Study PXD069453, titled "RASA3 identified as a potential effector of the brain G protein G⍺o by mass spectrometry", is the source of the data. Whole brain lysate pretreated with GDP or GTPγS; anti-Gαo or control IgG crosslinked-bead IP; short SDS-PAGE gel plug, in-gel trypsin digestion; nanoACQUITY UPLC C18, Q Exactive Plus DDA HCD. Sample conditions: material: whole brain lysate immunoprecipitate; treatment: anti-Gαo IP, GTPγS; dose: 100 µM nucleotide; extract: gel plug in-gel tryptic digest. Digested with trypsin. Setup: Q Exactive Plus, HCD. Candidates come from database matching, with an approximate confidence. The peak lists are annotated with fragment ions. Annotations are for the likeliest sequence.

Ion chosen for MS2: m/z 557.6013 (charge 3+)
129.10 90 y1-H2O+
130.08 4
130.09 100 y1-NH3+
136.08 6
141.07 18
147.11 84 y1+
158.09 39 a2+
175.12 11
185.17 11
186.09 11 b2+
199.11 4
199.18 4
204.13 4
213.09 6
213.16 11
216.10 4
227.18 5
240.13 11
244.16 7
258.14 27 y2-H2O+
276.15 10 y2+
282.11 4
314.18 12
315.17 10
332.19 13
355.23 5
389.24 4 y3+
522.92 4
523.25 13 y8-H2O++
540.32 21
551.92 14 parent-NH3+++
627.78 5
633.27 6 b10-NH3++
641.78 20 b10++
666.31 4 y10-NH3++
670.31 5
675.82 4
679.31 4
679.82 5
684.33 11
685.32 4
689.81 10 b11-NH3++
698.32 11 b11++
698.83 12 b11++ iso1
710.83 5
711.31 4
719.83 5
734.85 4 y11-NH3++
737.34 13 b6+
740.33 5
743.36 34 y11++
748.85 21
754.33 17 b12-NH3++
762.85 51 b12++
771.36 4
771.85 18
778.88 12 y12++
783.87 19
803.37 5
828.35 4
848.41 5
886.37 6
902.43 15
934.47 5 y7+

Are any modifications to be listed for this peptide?
No, there is none to report.

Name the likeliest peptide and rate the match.
NAHREEMERELEK
How sure: 99%

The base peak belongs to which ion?
The peak at m/z 130.09 comes from y1-NH3+, that is, the last residue (K), charge 1+ after loss of ammonia.

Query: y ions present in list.
y1, y2, y3, y7, y11 and y12.

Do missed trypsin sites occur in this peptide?
2 missed, following R4 and R9.